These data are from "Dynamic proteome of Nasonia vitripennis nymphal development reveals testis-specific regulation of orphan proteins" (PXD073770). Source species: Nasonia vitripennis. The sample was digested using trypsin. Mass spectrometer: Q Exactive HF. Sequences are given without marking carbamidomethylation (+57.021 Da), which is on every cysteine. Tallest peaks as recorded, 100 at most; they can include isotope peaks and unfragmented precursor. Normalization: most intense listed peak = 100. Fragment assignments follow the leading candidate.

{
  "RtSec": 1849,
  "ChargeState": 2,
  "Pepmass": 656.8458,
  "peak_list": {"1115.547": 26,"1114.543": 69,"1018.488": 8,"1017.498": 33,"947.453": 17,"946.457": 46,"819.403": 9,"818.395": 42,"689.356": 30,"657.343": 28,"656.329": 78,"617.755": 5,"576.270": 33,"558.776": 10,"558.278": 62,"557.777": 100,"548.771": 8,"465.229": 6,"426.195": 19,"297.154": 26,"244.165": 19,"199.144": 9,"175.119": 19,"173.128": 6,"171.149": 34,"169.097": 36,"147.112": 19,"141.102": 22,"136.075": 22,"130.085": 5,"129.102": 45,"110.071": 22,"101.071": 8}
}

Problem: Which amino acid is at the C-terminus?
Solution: R = arginine.

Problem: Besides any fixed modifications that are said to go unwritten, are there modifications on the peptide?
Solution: The answer is no.

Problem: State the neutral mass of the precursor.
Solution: 1311.677 Da, from (m/z − 1.00728) × 2.

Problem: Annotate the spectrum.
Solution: y1 +R 175.119, y5 576.270, y6 +I 689.356, y7 +E 818.395, y8 +Q 946.457, y9 +A 1017.498, y10 +P 1114.543, y10 2+ 557.777, b2 +VV 199.144, y10-H2O 2+ 548.771, a2 171.149, internal-PA-CO 141.102, internal-PA 169.097, internal-PAQ 297.154, internal-PAQE 426.195, imm Q 101.071, y10 2+ isotope 558.278, y10 2+ 2nd isotope 558.776, y7 isotope 819.403, y8 isotope 947.453, y10 isotope 1115.547

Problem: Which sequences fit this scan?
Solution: VVPAQEINASER, very high, 99%

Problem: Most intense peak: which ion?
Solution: The ion observed at m/z 557.777 is y10 2+. It represents the last 10 residues (PAQEINASER), charge 2+.

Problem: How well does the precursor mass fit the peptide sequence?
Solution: The calculated value is m/z 656.8464, and the resulting error is -0.9 ppm.